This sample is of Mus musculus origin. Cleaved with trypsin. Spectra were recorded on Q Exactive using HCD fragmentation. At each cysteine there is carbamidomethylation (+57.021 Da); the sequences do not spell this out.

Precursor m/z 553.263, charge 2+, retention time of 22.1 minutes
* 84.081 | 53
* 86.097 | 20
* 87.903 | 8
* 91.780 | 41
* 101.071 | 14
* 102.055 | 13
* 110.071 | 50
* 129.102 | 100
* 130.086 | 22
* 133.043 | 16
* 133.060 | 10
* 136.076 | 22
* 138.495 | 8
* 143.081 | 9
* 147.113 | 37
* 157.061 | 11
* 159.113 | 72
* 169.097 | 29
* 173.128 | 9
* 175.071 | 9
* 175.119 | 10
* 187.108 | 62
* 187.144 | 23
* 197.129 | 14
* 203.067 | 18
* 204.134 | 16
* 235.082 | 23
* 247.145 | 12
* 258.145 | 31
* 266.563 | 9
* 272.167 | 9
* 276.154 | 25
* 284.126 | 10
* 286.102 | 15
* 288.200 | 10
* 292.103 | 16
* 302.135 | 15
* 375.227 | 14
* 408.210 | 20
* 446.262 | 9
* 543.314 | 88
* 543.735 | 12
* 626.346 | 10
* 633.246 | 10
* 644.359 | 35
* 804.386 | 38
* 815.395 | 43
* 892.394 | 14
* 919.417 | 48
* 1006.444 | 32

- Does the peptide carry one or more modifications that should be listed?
  Nope.

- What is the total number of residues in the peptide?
  10 residues.

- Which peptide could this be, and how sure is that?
  VSDCTPAVEK
ID confidence: 0.99
Not ruled out: none

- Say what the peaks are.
  immonium K-NH3 at 84.081, immonium E at 102.055, y1-H2O at 129.102, y1-NH3 at 130.086, immonium C(cam) at 133.043, y1 at 147.113, a2 at 159.113, b2-H2O at 169.097, SD-CO internal at 175.071, b2 at 187.108, SD internal at 203.067, y2-H2O at 258.145, y2 at 276.154, b3-H2O at 284.126, b3 at 302.135, y3 at 375.227, y4 at 446.262, y5 at 543.314, y6-H2O at 626.346, y6 at 644.359, y7 at 804.386, y8 at 919.417, y9 at 1006.444